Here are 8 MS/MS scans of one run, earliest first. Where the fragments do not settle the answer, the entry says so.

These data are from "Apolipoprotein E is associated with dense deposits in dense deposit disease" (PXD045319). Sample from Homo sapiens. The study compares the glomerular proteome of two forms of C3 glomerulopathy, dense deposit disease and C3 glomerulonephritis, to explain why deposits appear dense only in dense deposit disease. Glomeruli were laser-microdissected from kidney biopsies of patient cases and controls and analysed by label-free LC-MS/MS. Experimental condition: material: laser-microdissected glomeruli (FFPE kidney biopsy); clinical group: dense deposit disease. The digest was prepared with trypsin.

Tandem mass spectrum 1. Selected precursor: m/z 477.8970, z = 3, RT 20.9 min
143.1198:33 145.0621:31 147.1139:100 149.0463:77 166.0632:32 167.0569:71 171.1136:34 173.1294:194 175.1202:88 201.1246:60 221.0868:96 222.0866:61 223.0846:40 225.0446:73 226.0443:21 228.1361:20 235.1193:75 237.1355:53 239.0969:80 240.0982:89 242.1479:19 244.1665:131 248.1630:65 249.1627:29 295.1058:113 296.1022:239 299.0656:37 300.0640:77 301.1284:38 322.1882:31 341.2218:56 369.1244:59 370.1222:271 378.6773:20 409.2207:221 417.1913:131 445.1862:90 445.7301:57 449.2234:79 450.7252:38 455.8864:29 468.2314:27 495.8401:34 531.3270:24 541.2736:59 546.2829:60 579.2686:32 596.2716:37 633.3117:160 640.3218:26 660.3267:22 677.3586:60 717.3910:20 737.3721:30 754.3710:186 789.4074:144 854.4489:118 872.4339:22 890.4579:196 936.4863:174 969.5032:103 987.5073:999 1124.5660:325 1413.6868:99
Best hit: SGYHPTK(fo)SHSFR [high]
Intensity explained: 45%; Bond coverage: 10 of 11; Organism: Homo sapiens
Ions assigned: b2 (145.06), y1 (175.12), int. HP (235.12), y2 (322.19), y3 (409.22), a4 (417.19), b4 (445.19), y7²⁺ (445.73), y4 (546.28), y5 (633.31), y6 (789.41), y7-H2O (872.43), y7 (890.46), y8-H2O (969.50), y8 (987.51), y9 (1124.57)

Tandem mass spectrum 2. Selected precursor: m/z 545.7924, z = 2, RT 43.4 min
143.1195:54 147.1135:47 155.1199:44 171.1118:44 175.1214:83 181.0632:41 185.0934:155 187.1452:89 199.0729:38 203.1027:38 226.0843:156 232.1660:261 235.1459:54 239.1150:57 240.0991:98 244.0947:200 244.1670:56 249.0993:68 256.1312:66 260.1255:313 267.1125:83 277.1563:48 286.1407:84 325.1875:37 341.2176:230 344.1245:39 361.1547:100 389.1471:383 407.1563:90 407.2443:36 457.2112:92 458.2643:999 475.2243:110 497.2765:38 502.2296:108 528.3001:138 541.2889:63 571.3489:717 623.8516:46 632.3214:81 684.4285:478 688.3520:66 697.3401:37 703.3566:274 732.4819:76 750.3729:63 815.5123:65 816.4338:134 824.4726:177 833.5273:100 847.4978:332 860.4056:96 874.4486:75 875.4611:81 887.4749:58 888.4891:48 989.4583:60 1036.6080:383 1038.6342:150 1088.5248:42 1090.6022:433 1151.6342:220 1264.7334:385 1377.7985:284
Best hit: ENYLLPEAK(me) [moderate]
Ions assigned: y1-H2O (143.12), b2-H2O (226.08), y2 (232.17), b2 (244.09), b3-H2O (389.15), b3 (407.16), y4 (458.26), b4-H2O (502.23), y5 (571.35), y6 (684.43), y7 (847.50)

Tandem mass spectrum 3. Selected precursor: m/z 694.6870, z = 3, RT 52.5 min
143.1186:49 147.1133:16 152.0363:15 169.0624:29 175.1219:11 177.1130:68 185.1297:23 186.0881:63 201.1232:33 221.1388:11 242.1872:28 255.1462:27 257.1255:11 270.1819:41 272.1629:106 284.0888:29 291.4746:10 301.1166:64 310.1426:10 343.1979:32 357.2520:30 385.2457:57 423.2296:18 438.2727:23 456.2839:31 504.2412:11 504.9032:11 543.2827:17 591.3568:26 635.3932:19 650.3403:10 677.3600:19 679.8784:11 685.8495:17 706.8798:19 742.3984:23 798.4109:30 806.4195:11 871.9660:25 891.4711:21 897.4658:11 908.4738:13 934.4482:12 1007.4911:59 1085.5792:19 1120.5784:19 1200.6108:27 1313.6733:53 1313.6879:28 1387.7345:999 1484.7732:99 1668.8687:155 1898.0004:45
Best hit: GQDLGQAVLDAGH(cam)SVSTLEK [very low]
Ions assigned: y1 (147.11), b2-NH3 (169.06), b2 (186.09), b3-NH3 (284.09), b3 (301.12), y10²⁺ (543.28), y13²⁺ (706.88), y14²⁺ (742.40), y15²⁺ (806.42), y17²⁺ (891.47), y10 (1085.58), y12 (1313.67), y16 (1668.87)

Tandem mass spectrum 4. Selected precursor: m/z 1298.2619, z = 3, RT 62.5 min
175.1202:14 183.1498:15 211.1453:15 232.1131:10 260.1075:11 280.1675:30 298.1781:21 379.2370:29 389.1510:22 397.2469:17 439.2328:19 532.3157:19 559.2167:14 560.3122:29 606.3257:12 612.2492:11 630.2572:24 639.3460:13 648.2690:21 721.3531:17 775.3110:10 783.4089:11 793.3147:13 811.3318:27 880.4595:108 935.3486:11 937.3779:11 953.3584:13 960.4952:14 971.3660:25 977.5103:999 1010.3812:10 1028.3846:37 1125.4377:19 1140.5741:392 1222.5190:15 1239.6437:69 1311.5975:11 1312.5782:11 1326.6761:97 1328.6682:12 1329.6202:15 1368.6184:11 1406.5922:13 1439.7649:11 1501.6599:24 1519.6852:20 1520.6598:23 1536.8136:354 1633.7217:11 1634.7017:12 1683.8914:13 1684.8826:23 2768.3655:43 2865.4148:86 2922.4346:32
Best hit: C(cam)VESTAYC(cam)GPPPSINN(deam)GDTTSFPLSVYPPGSTVTYR [moderate]; or C(cam)VESTAYC(cam)GPPPSIN(deam)NGDTTSFPLSVYPPGSTVTYR [very low]
Organism: Homo sapiens
Ions assigned under the best match: y1 (175.12), int. PL-CO (183.15), int. PL (211.15), a2 (232.11), b2 (260.11), int. PSI-H2O (280.17), int. PSI (298.18), b3 (389.15), int. PLSV (397.25), y3 (439.23), b5-H2O (559.22), int. PLSVY (560.31), int. PPPSIN (606.33), b6-H2O (630.26), y5 (639.35), b6 (648.27), y7 (783.41), b7-H2O (793.31), b7 (811.33), y8 (880.46), b8-H2O (953.36), y9-NH3 (960.50), b8 (971.37), y9 (977.51), b9-H2O (1010.38), b9 (1028.38), b10 (1125.44), y10 (1140.57), y11 (1239.64), y12 (1326.68), b13 (1406.59), y13 (1439.76), b14-H2O (1501.66), y14 (1536.81), b15 (1633.72), y15 (1683.89), y15 13C (1684.88), y26 (2768.37), y27 (2865.41), y28 (2922.43)

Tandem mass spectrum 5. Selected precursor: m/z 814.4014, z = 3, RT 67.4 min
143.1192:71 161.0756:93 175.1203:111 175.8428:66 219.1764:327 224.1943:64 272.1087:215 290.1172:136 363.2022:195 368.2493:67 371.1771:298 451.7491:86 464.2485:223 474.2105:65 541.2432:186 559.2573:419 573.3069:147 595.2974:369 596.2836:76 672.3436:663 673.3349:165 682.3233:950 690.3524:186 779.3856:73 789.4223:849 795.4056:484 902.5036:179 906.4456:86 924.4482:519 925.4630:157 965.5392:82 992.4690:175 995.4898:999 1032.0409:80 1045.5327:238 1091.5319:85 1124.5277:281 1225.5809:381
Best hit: (cam)-MTVSTLVLGEGATEAEISMTSTR [moderate]
Ions assigned: a1 (161.08), y1 (175.12), b2-H2O (272.11), b2 (290.12), y3 (363.20), b3-H2O (371.18), y4 (464.25), b5-H2O (559.26), y5 (595.30), b6-H2O (672.34), y6 (682.32), b6 (690.35), b7 (789.42), y7 (795.41), b8 (902.50), y8-H2O (906.45), y8 (924.45), y9 (995.49), y10 (1124.53), y11 (1225.58)

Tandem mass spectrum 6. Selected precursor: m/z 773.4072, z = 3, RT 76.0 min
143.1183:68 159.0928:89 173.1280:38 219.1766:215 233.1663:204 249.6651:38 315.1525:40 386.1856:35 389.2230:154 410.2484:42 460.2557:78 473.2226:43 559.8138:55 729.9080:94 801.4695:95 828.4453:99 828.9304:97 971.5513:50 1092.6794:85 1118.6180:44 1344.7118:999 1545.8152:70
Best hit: FIQAWQSLPEFGITH(cam)FIAR [very low]
Ions assigned: imm. W (159.09), a2 (233.17), int. QAW (386.19), b3 (389.22), b4 (460.26), y9²⁺ (559.81), y14-NH3²⁺ (828.45), y8 (971.55), y9 (1118.62), y11 (1344.71)

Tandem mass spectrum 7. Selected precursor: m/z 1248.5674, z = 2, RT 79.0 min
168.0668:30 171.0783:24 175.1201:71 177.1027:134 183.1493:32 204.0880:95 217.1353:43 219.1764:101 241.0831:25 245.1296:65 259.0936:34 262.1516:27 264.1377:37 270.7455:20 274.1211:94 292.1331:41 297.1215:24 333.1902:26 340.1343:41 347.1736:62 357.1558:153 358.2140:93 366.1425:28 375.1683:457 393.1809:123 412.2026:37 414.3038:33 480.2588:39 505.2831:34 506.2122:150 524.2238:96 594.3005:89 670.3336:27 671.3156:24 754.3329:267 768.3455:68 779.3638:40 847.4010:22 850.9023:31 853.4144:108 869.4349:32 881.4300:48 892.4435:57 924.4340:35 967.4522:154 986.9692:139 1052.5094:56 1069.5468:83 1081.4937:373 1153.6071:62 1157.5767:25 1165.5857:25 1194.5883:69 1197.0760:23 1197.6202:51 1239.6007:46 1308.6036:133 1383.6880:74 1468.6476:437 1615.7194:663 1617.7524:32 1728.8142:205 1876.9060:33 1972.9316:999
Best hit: (cam)-FSTMPFLFC(cam)NINNVC(cam)NFASR [moderate]
Ions assigned: y1 (175.12), a1 (177.10), y2-NH3 (245.13), y2 (262.15), a2 (264.14), b2-H2O (274.12), b2 (292.13), y3 (333.19), int. PFL (358.21), b3-H2O (375.17), b3 (393.18), y4 (480.26), int. PFLF (505.28), b4-H2O (506.21), b4 (524.22), y5 (594.30), y6 (754.33), b6 (768.35), int. PFLFC(cam)N (779.36), y7 (853.41), b7 (881.43), y8 (967.45), y16²⁺ (986.97), y17²⁺ (1052.51), y9 (1081.49), y10 (1194.59), y11 (1308.60), y12 (1468.65), y13 (1615.72), y14 (1728.81), y16 (1972.93)

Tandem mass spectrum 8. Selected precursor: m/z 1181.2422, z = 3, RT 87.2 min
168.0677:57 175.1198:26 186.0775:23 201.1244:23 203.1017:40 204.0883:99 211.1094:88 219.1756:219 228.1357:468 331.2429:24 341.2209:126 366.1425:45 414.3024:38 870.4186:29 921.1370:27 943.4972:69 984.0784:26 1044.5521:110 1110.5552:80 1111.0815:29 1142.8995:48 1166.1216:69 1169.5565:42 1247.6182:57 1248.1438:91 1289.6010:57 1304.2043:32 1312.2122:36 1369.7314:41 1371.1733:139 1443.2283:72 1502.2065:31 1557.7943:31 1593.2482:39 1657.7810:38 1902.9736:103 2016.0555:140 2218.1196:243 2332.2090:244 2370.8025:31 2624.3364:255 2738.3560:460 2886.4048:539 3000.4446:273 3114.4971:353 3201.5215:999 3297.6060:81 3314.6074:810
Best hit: VQLSNDFDEYIMAIEQTIK(me)SGSDEVQVGQQR [very low]; or VQLSNDFDEYIMAIE(me)QTIKSGSDEVQVGQQR [very low]
Ions assigned under the best match: y1 (175.12), int. LS (201.12), b2-NH3 (211.11), b2 (228.14), b3 (341.22), y8 (943.50), y21²⁺ (1166.12), y22²⁺ (1247.62), y12 (1289.60), y25²⁺ (1443.23), y29²⁺ (1657.78), y17 (1902.97), y18 (2016.06), y20 (2218.12), y24 (2738.36), y26 (3000.44), y27 (3114.50), y28 (3201.52), y29-NH3 (3297.61), y29 (3314.61)